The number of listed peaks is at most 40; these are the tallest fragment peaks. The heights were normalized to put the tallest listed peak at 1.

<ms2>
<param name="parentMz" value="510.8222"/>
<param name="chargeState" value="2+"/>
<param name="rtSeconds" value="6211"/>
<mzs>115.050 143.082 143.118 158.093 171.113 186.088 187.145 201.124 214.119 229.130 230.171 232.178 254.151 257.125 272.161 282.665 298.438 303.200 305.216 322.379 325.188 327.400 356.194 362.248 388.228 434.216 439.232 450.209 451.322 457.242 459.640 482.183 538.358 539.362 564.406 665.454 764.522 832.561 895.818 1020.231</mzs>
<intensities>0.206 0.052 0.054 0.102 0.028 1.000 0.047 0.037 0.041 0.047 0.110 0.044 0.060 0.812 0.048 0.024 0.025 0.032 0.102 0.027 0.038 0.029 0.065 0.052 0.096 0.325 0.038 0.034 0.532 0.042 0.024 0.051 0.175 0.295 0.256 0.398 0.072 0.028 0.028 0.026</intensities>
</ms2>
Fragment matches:
158.093: a_2
186.088: b_2
201.124: int(LS)
229.130: a_3
254.151: int(ALS-18)
257.125: b_3
272.161: int(ALS)
305.216: intact tag
439.232: b_5-18
451.322: y_1
457.242: b_5
564.406: y_2
764.522: y_4
Best hit: GQALSIK[+304.2071]
Confidence in the match: strong
PTMs: a TMTpro tag on K7
Elemental formula: C39[13C]7H82N10[15N]2O13
Calculated mass: 1019.6300 Da
Matched intensity: 57%
Bonds covered: 4 of 6
Source protein: Protein 4.2 (Epb42, P49222)
Residues: 2-8
Taxon: Mus musculus
Order not shown by the fragments: G1-Q2, L4-S5

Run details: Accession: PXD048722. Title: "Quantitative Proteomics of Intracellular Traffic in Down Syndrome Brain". The specimen is from Mus musculus. The study asks whether chronic fluoxetine treatment in young adulthood changes the synaptic proteome of the cerebral cortex in the Ts65Dn Down syndrome mouse model compared with euploid littermates. Male trisomic and euploid mice received fluoxetine or water from 28 to 88 days of age (4 per group), and synaptic fractions were compared by multiplexed quantitative proteomics. Conditions of this sample: strain: Ts65Dn x B6C3F1 offspring; material: cerebral cortex synaptic fraction; extract: Triton-insoluble synaptic fraction. For digestion, trypsin was used. What were the spectra measured on? Orbitrap Fusion.